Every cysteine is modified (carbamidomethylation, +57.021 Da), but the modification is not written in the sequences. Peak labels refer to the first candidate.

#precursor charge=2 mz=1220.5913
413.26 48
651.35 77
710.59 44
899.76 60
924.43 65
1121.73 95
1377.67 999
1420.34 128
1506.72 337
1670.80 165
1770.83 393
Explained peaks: y5+ 651.35 | y8+ 924.43 | y12+ 1377.67 | y13+ 1506.72 | y15+ 1770.83 | b3+ 413.26
Putative IDs:
1) WILQETYEPENLGTDSFLER (0.90)
Modifications: none; Chemical formula: C110H162N26O37; Backbone bonds with an ion: 6 of 19; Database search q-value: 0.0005; Neutral mass: 2439.168 Da; Order not shown by the fragments: W1-L3, Q4-E5, T6-Y7, P9-L12, G13-D15, S16-R20

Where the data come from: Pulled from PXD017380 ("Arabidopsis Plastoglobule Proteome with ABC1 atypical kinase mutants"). Sampled organism(s): Arabidopsis thaliana. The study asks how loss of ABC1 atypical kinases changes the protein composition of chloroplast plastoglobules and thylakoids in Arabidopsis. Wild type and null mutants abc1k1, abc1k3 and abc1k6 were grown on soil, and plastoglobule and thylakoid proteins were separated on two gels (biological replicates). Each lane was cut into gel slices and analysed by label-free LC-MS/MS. Conditions of this sample: strain: Col-0; time: 2.5 weeks growth; medium: soil, 16 hour photoperiod. Cleaved with trypsin. MS used: Q Exactive.